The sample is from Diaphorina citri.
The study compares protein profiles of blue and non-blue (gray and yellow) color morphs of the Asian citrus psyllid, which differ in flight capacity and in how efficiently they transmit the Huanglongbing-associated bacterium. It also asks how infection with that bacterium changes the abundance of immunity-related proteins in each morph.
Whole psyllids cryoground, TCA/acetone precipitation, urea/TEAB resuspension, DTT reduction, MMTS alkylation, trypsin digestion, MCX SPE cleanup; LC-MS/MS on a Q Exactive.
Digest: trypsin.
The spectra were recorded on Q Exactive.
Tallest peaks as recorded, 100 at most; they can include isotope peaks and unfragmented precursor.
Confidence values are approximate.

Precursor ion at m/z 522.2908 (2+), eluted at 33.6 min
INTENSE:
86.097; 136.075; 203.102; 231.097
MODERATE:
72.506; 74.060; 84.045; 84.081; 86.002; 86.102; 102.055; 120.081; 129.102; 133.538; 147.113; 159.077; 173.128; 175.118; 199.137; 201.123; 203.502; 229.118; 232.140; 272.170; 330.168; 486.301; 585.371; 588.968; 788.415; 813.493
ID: TEVEVTLPR (99%)
Modifications: none
Error: +1.1 ppm
Explained intensity: 59%
Bonds covered: 6 of 8
Organism: Diaphorina citri
Measured neutral mass: 1042.567 Da
Interpreted peaks:
74.060  a1+
84.045  imm. E-H2O
86.097  imm. L/I
102.055  imm. E
173.128  int(VT-CO)
175.118  y1+
201.123  int(VT)
203.102  a2+
229.118  int(EV)
231.097  b2+
272.170  y2+
330.168  b3+
486.301  y4+
585.371  y5+